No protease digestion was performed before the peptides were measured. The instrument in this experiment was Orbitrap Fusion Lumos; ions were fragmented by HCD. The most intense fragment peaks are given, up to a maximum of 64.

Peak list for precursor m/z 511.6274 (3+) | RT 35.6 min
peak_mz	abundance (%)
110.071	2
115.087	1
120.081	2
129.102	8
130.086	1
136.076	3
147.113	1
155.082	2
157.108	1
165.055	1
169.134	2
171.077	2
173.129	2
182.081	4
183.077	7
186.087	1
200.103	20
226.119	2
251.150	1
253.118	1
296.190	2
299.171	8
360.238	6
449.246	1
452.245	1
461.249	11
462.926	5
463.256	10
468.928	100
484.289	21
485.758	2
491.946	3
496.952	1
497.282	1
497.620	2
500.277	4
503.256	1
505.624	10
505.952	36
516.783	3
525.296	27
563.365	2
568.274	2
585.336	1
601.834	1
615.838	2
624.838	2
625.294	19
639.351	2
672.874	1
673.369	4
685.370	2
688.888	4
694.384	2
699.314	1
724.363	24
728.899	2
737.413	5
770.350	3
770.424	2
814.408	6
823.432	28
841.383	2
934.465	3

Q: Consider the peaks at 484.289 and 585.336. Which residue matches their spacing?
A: A gap of 101.047 fits threonine (T), residue mass 101.048.

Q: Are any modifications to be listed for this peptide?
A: No, none to report.

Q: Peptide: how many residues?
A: 12 amino acid residues.

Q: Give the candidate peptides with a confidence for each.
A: RVLDTNDRFLRK (firm, 99%)

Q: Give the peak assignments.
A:
m/z 120.081: b2-NH3++
m/z 129.102: y1-H2O
m/z 130.086: y1-NH3
m/z 147.113: y1
m/z 360.238: y5++
m/z 484.289: b4
m/z 485.758: b8++
m/z 505.624: precursor-H2O+++
m/z 505.952: precursor-NH3+++
m/z 516.783: y8-NH3++
m/z 525.296: y8++
m/z 563.365: y4
m/z 585.336: b5
m/z 615.838: b10++
m/z 639.351: y10++
m/z 685.370: b11-NH3++
m/z 688.888: y11++
m/z 814.408: b7

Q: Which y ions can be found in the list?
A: y1, y4, y5, y8, y10 and y11.